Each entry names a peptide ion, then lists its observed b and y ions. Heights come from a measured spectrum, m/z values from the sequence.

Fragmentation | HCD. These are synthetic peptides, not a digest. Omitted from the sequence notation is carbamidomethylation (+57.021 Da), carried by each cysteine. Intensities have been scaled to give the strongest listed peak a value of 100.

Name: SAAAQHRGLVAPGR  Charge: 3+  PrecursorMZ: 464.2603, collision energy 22
159.076	28.17 b2
165.100	0.67 y3^2
175.119	1.36 y1
200.619	0.79 y4^2
230.114	15.77 b3
250.153	0.69 y5^2
301.151	5.40 b4
329.193	5.54 y3
361.688	5.80 b7^2
390.199	2.39 b8^2
400.230	7.84 y4
413.256	10.68 y8^2
429.209	1.83 b5
446.741	17.47 b9^2
481.786	27.37 y9^2
496.275	10.77 b10^2
499.299	11.48 y5
531.794	7.10 b11^2
545.815	31.86 y10^2
566.268	2.31 b6
581.334	46.00 y11^2
608.831	3.07 b13^2
612.383	0.74 y6
616.852	100.00 y12^2
652.371	4.50 y13^2
669.404	3.38 y7
892.475	0.49 b9

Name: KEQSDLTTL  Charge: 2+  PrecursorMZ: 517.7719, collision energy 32
132.102	62.40 y1
233.150	100.00 y2
258.145	6.05 b2
294.635	3.31 b5^2
334.197	3.86 y3
386.203	11.00 b3
401.701	6.46 b7^2
452.225	1.37 b8^2
473.235	7.10 b4
588.262	62.79 b5
701.346	48.73 b6
802.394	46.85 b7
903.442	23.96 b8

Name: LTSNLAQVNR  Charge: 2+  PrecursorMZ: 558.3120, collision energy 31
175.119	18.16 y1
215.139	39.53 b2
289.162	14.45 y2
350.709	2.87 y6^2
388.230	23.07 y3
416.214	13.93 b4
451.246	5.36 y8^2
501.770	4.13 y9^2
516.289	35.77 y4
529.298	7.96 b5
587.326	100.00 y5
700.410	24.30 y6
814.453	21.23 y7
901.485	69.68 y8
1002.533	16.31 y9

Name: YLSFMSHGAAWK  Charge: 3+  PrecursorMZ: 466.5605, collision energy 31
147.113	49.22 y1
159.094	21.64 imm. W
277.155	25.12 b2
333.192	18.05 y2
335.177	16.03 y6^2
378.693	20.72 y7^2
404.229	5.43 y3
444.213	39.97 y8^2
475.266	4.63 y4
517.747	29.00 y9^2
532.288	39.48 y5
561.263	100.00 y10^2
617.805	20.52 y11^2
669.347	34.11 y6
756.379	75.39 y7
887.419	64.94 y8
1034.488	8.62 y9

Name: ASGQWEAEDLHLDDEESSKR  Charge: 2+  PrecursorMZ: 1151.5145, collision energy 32
175.119	49.02 y1
344.156	35.57 b4
477.278	39.84 y4
530.236	23.74 b5
606.321	19.12 y5
659.278	26.56 b6
735.363	67.48 y6
850.390	66.60 y7
965.417	58.50 y8
974.385	20.92 b9
979.940	29.71 y16^2
1072.480	23.46 y18^2
1078.501	100.00 y9
1215.560	96.83 y10
1224.528	18.18 b11
1328.644	61.52 y11
1443.671	51.27 y12
1452.639	27.27 b13
1572.714	20.31 y13
1643.751	32.13 y14
1772.793	19.70 y15

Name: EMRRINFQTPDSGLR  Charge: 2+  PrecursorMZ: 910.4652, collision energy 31
175.119	14.67 y1
345.224	4.53 y3
417.191	6.37 b3
432.257	100.00 y4
644.336	6.52 y6
694.841	13.76 b11^2
702.373	4.94 y12^2
823.409	10.45 b14^2
845.944	19.04 y14^2
1134.554	3.83 y10
1247.638	4.18 y11
1388.674	19.90 b11

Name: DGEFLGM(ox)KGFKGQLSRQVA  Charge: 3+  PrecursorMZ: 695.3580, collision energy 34
173.056	31.10 b2
189.123	10.07 y2
302.098	100.00 b3
449.167	40.21 b4
493.791	6.08 y9^2
560.315	35.42 y5
595.836	9.68 y11^2
659.883	22.56 y12^2
673.399	45.48 y6
733.401	16.33 y13^2
761.912	79.74 y14^2
801.458	22.47 y7
818.454	59.67 y15^2
858.479	91.89 y8
891.988	27.83 y16^2
986.574	23.80 y9
1190.664	23.78 y11

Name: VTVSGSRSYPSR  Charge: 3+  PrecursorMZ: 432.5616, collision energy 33
175.119	13.64 y1
201.123	15.99 b2
262.151	0.44 y2
359.204	7.75 y3
426.720	1.49 y7^2
455.230	14.10 y8^2
498.746	57.62 y9^2
522.267	3.60 y4
548.281	100.00 y10^2
598.805	89.16 y11^2
609.299	6.92 y5
765.400	1.34 y6

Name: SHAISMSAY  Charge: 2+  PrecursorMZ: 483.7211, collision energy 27
182.081	100.00 y1
225.098	7.40 b2
253.118	20.73 y2
296.135	14.76 b3
340.150	2.51 y3
357.666	1.55 b7^2
409.219	16.27 b4
496.251	9.81 b5
627.292	11.67 b6
714.324	21.81 b7
785.361	21.74 b8

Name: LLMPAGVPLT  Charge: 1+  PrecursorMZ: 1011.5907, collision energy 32
227.175	36.38 b2
233.150	5.59 y2
330.202	100.00 y3
358.216	7.12 b3
429.271	6.62 y4
455.269	4.36 b4
526.306	1.75 b5
583.327	24.41 b6
654.382	45.51 y7
682.396	27.81 b7
779.448	2.02 b8
785.423	3.84 y8

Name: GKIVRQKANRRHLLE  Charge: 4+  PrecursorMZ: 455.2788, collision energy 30
148.060	2.61 y1
186.124	6.87 b2
261.145	0.75 y2
277.692	0.51 b5^2
299.208	1.31 b3
436.609	0.43 b11^3
474.280	2.01 y11^3
482.296	0.43 b12^3
504.789	1.01 y8^2
507.302	21.17 y12^3
511.287	0.64 y4
544.997	100.00 y13^3
557.685	1.04 b14^3
568.836	1.13 y9^2
587.695	1.93 y14^3
632.865	1.91 y10^2

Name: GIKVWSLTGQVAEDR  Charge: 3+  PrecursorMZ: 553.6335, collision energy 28
171.113	4.76 b2
175.119	8.35 y1
245.616	1.82 y4^2
290.146	12.84 y2
295.151	4.78 y5^2
299.208	1.99 b3
336.197	0.63 b6^2
359.180	2.59 y6^2
387.691	1.49 y7^2
392.739	0.78 b7^2
398.276	7.66 b4
419.188	17.99 y3
438.215	4.61 y8^2
443.263	6.63 b8^2
471.774	3.69 b9^2
490.226	100.00 y4
494.757	1.08 y9^2
535.803	3.34 b10^2
538.273	0.47 y10^2
584.355	11.06 b5
585.338	4.72 b11^2
589.294	62.01 y5
631.312	0.61 y11^2
671.388	14.54 b6
717.353	14.88 y6
744.894	5.53 y13^2
774.374	40.06 y7
784.472	19.48 b7
875.422	20.53 y8
885.519	6.74 b8
942.541	3.17 b9
988.506	1.02 y9
1070.599	11.84 b10
1075.538	1.31 y10
1261.617	0.45 y11

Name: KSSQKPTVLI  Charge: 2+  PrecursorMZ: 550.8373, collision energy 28
132.102	17.90 y1
216.134	14.84 b2
245.186	60.27 y2
428.748	31.71 b8^2
431.225	18.83 b4
485.290	100.00 b9^2
559.320	28.26 b5
670.450	11.29 y6
856.489	56.73 b8
885.540	16.44 y8
969.573	11.08 b9
972.572	34.85 y9